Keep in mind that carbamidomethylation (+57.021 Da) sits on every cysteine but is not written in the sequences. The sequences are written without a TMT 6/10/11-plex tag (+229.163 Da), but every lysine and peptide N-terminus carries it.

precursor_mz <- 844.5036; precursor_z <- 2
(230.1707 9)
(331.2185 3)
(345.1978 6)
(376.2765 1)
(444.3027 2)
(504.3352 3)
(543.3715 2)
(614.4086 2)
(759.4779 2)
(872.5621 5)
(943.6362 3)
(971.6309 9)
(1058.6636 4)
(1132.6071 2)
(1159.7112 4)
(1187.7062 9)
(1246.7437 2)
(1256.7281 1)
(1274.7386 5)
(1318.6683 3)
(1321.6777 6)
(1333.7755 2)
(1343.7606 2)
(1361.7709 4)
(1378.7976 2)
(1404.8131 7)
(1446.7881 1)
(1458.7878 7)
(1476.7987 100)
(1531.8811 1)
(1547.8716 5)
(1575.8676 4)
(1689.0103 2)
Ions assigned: 376.2765 (y1 +K), 504.3352 (y2 +Q), 331.2185 (b1 +T), 444.3027 (b2 +I), 543.3715 (b3 +V), 614.4086 (b4 +A), 230.1707 (cleaved tag)
Assignment: TIVAVEVQDQK
Confidence: 90%
Molecular formula: C69[13C]8H132N16[15N]2O23
Monoisotopic mass: 1686.9922 Da
Error: +0.3 ppm
Bonds covered: 6 of 10
From protein: Kinesin-like protein KIF1A (KIF1A, Q12756)
Location: 783-793
Protein's organism: Homo sapiens
Stretches of unproven order: V5-D9

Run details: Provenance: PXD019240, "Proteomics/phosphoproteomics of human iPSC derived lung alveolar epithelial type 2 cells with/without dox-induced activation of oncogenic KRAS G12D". The sample was obtained from Homo sapiens. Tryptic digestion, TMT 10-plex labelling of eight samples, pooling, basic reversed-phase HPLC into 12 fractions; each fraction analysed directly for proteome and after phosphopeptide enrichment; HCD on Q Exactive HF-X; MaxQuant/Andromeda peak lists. Conditions of this sample: strain: iPSC line with NKX2-1 GFP and SFTPC tdTomato reporters; material: iPSC-derived alveolar epithelial type 2 cells; genotype: doxycycline-inducible KRAS G12D in AAVS1; extract: whole proteome; tmt mix: doxycycline vs vehicle. Digested with trypsin. Spectrometer: Q Exactive HF-X. Peaks come from MaxQuant's processed lists, in which most multiply charged fragments are given as 1+.